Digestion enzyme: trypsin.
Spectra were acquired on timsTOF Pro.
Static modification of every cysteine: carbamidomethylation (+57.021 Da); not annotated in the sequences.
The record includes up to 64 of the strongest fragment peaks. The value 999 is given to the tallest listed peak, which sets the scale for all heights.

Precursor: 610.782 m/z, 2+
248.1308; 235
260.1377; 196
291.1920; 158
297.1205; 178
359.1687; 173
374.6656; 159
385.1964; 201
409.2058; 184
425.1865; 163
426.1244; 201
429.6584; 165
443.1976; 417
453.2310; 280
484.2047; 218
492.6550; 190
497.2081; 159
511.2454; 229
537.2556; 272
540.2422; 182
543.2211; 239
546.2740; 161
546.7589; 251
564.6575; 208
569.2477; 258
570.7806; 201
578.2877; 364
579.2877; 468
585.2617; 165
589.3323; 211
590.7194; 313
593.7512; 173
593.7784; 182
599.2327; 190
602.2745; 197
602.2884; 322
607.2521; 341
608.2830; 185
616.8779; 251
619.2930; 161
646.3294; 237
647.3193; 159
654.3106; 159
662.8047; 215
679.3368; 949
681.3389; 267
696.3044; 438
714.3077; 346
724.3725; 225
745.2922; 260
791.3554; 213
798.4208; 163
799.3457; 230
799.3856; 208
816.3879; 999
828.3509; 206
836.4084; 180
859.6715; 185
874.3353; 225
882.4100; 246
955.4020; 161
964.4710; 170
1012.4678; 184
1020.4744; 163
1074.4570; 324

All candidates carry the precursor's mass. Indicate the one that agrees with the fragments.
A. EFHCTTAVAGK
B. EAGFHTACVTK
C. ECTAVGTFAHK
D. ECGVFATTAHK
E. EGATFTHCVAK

B.

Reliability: almost certain, 99%
Peak identities:
443.1976 → int GFHT
537.2556 → y10-H2O 2+
578.2877 → y5
602.2745 → precursor-NH3 2+
679.3368 → y6
696.3044 → b7-H2O
714.3077 → b7
816.3879 → y7
874.3353 → b8
955.4020 → b9-H2O
1020.4744 → y9
1074.4570 → b10